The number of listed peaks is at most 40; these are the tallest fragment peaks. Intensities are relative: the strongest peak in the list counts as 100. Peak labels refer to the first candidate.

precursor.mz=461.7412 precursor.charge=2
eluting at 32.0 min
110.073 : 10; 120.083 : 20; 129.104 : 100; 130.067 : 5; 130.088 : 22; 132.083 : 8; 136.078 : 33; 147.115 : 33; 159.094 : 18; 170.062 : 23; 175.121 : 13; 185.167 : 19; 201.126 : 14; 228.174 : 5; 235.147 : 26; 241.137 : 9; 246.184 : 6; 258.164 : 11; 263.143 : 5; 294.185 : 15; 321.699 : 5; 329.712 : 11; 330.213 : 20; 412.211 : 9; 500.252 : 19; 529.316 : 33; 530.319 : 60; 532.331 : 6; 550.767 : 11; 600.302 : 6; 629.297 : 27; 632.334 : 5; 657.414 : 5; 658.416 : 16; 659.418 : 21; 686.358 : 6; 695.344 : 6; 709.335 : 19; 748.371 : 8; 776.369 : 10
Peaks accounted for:
- 120.083: imm. F
- 129.104: y(1)-18
- 130.088: y(1)-17
- 147.115: y(1)
- 294.185: y(2)
- 500.252: b(4)
- 629.297: b(5)
- 748.371: a(6)
- 776.369: b(6)
Suggested sequence: RLDDEFK
How sure: high, 95%
Modified residues: none; Calculated mass: 921.4556 Da; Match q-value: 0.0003; Neutral mass: 921.468 Da; Order taken from the database: R1-D4

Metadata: Conditions of this sample: material: bacterial cells; medium: meat simulation medium; time: exponential growth phase. The proteins underwent trypsin digestion. Which instrument and fragmentation? Q Exactive HF-X and HCD.